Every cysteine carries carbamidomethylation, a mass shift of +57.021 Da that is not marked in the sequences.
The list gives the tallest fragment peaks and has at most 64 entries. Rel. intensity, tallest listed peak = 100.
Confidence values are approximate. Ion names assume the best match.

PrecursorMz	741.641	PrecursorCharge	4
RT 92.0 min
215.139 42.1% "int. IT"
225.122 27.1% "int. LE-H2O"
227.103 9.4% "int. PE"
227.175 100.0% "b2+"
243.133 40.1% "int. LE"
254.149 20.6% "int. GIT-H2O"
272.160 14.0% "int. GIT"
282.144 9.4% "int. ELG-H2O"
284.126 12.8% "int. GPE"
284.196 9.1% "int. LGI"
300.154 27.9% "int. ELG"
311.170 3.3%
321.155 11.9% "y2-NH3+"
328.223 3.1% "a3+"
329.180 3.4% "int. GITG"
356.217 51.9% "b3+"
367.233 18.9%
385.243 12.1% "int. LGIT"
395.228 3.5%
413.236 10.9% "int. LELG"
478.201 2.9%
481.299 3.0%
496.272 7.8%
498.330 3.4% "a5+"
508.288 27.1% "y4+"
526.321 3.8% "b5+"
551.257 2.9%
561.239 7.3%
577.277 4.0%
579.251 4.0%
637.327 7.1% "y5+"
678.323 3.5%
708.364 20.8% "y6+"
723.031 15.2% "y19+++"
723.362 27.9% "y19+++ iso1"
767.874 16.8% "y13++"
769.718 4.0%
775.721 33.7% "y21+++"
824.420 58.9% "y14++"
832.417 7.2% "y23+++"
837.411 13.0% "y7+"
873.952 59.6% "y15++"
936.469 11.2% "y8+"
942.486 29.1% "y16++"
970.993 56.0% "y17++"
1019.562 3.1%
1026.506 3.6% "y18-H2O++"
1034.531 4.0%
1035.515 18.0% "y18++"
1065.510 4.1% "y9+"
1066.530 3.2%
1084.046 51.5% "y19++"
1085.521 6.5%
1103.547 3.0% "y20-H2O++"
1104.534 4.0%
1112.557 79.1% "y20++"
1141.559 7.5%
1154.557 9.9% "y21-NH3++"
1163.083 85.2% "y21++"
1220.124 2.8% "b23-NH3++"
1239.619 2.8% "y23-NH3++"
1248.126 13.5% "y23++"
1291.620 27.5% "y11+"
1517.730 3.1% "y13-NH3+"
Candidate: LLELGITGPEGHVLSRPEEVEAEAVYR
Conf.: very high
Other contenders: none found
PTMs: none | Elemental formula: C131H211N35O43 | Calculated mass: 2962.5400 Da | Matched intensity: 92% | Cleavages seen: 20 of 26 | Protein: Dihydropyrimidinase like 4 (DPYSL4, A0ABI7X607) | Residues: 299-325 | Taxon: Felis catus | Observed mass: 2962.535 Da

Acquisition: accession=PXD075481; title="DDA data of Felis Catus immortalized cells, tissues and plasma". The sample was obtained from Felis catus. Sample details: material: brain tissue; health: healthy. Digestion protease: trypsin. Peptides were fragmented with HCD and the spectra were recorded on Q Exactive HF.